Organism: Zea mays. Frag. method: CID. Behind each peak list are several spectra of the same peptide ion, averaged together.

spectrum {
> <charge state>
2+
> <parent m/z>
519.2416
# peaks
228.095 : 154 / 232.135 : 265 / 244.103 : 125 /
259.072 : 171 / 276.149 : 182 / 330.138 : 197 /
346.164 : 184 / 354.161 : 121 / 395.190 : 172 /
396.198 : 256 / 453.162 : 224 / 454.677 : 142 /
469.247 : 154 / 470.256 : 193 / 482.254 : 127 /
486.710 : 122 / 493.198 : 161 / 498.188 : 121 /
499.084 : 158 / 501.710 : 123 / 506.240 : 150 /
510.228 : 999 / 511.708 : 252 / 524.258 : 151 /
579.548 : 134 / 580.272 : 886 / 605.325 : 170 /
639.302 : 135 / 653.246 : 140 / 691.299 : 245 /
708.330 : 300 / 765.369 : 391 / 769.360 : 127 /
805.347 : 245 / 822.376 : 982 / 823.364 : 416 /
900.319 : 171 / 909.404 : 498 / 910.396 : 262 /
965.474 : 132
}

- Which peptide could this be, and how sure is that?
  QSGGQGQYGR (high, 99%)

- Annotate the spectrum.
  510.228 (precursor-H2O++) | 822.376 (y8) | 580.272 (y5) | 909.404 (y9) | 765.369 (y7) | 708.330 (y6) | 232.135 (y2) | 910.396 (y9 isotope) | 691.299 (y6-NH3) | 805.347 (y8-NH3) | 330.138 (b4) | 346.164 (y6-NH3++) | 395.190 (y3) | 506.240 (y4-NH3) | 498.188 (b6-NH3)

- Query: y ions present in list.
  y2, y3, y5, y6, y7, y8 and y9.

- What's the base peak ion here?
  The peak at m/z 510.228 is precursor-H2O++: the whole peptide after loss of water.